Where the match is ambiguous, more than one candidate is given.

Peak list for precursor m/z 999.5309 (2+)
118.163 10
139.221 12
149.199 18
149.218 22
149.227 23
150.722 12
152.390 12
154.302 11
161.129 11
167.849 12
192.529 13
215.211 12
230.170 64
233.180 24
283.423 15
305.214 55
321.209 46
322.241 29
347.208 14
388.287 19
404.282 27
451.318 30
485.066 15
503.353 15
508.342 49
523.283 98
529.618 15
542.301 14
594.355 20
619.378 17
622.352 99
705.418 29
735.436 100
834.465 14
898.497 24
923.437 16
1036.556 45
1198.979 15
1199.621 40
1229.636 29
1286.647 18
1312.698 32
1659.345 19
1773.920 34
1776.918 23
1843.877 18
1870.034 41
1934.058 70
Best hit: (tmtpro)-W(diox)VIYTTEM(ox)NGK(tmtpro) (prob. 90%)
Formula: C77[13C]14H142N16[15N]4O27S
Mass error: +2.4 ppm
Intensity explained: 47%
Cleavages seen: 7 of 10
Protein's organism: Mus musculus
Neutral mass: 1997.047 Da
Stretches of unproven order: T5-E7, M8-N9
Explained peaks:
mz,ion
451.318,y1
508.342,y2
523.283,b1
622.352,b2
735.436,b3
898.497,b4
1229.636,b7
705.418,y4-CH4SO
834.465,y5-CH4SO
1036.556,y7-CH4SO
1199.621,y8-CH4SO
1312.698,y9-CH4SO
594.355,a2
305.214,intact tag

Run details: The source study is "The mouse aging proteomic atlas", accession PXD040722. Sample: Mus musculus. The sample: strain: C57BL/6J; genotype: wild type; mixed in run: ages 6, 15, 24 and 30 months. Proteins were proteolysed with trypsin. The instrument was Orbitrap Fusion Lumos.